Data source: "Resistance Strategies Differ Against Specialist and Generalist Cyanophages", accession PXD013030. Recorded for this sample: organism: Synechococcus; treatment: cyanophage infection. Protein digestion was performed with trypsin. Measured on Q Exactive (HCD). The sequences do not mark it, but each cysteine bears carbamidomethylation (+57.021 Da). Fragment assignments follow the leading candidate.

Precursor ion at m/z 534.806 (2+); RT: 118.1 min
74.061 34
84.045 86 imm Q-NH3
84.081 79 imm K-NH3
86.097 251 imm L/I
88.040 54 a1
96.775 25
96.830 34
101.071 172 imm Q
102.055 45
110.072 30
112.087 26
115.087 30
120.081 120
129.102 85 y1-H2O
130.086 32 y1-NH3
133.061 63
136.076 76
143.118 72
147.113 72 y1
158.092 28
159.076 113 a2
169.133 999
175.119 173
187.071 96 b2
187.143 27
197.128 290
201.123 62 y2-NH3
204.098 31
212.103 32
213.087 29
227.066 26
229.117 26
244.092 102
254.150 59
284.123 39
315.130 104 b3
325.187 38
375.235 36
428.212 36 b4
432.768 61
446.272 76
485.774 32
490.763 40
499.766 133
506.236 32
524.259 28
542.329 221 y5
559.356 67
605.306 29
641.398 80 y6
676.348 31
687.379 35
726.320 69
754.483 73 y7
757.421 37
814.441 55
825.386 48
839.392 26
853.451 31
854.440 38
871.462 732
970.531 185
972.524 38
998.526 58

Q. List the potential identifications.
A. DAQLVPNLAK (99%)

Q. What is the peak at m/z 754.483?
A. m/z 754.483 is identified as y7, representing the last 7 residues (LVPNLAK), charge 1+.

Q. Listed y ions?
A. y1, y5, y6 and y7.

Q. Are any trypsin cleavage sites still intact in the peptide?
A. Zero missed sites.